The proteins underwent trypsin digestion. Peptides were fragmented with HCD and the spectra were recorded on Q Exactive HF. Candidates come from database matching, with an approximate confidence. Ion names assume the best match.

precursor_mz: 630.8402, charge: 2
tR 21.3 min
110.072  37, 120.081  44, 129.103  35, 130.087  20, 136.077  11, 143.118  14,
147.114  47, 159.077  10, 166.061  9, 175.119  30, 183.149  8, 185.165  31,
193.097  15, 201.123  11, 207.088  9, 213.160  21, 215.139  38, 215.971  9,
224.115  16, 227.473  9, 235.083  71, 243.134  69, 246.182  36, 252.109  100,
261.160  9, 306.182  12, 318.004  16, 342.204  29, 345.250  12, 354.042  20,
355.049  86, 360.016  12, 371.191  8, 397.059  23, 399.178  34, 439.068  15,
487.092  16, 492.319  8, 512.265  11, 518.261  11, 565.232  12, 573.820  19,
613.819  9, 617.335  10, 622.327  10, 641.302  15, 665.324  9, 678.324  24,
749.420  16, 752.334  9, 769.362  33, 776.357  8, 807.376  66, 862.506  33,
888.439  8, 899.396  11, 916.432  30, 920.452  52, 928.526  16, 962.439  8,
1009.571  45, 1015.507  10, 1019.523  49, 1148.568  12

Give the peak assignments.
y1 +K at 147.114 | y2 +V at 246.182 | y3 +V at 345.250 | y4 +F at 492.319 | y6 +EQ at 749.420 | y7 +L at 862.506 | y8 +F at 1009.571 | y9^2 +H at 573.820 | b2 +NH at 252.109 | b3 +F at 399.178 | b4 +L at 512.265 | b5 +E at 641.302 | b6 +Q at 769.362 | b7 +F at 916.432 | b8 +V at 1015.507 | y1-H2O at 129.103 | y1-NH3 at 130.087 | b2-NH3 at 235.083 | b6-NH3 at 752.334 | a2 at 224.115 | a7 at 888.439 | prec-NH3^2 at 622.327 | internal-LE-CO at 215.139 | internal-LE at 243.134 | internal-FL at 261.160 | internal-LEQ at 371.191 | internal-FLEQ at 518.261 | imm(H) at 110.072 | imm(F) at 120.081

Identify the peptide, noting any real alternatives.
NHFLEQFVVK, 99%

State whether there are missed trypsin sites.
Missed sites: 0.